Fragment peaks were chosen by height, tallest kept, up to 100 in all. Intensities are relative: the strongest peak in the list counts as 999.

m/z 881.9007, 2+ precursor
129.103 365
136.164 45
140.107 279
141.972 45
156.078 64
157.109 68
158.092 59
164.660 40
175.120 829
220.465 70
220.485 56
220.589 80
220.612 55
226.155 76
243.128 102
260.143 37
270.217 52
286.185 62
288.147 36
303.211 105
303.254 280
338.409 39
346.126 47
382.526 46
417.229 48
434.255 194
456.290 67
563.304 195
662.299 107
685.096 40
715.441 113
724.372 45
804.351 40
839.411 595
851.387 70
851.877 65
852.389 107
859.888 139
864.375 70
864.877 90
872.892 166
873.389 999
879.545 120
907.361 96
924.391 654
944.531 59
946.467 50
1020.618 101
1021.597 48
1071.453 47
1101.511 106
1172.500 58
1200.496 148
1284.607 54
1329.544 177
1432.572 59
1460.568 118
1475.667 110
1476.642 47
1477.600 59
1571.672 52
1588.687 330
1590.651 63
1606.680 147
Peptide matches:
  RMTGSEFDFEEMKR (prob. 99%)
Molecular formula: C74H115N21O25S2
Calculated monoisotopic mass: 1761.7814 Da
Precursor mass error: +3.1 ppm
Matched intensity: 63%
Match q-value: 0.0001
Protein: Rab GDP dissociation inhibitor beta (GDI2, P50395)
Matched peaks: [(873.389, "precursor-NH3++"), (175.120, "y1"), (924.391, "b8"), (839.411, "y6"), (1588.687, "b13"), (563.304, "y4"), (434.255, "y3"), (1329.544, "b11"), (872.892, "precursor-H2O++"), (1200.496, "b10"), (1606.680, "y13"), (1460.568, "b12"), (1475.667, "y12"), (662.299, "b6"), (1101.511, "y8"), (303.211, "y2"), (907.361, "b8-NH3"), (157.109, "y1-H2O"), (286.185, "y2-NH3"), (158.092, "y1-NH3"), (1172.500, "a10"), (1571.672, "b13-NH3"), (417.229, "y3-NH3"), (1071.453, "b9"), (260.143, "MK internal"), (288.147, "b2")]

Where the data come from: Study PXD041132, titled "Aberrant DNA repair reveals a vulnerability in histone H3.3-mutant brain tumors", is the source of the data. Organism(s): Homo sapiens. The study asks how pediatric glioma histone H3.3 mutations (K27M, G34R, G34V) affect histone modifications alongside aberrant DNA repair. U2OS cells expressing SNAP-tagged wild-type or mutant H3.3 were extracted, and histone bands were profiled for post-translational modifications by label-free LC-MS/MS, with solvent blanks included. Sample details: strain: U2OS; material: cells (histone gel bands from total extract). The proteins underwent trypsin digestion. The instrument in this experiment was Q Exactive HF; ions were fragmented by HCD.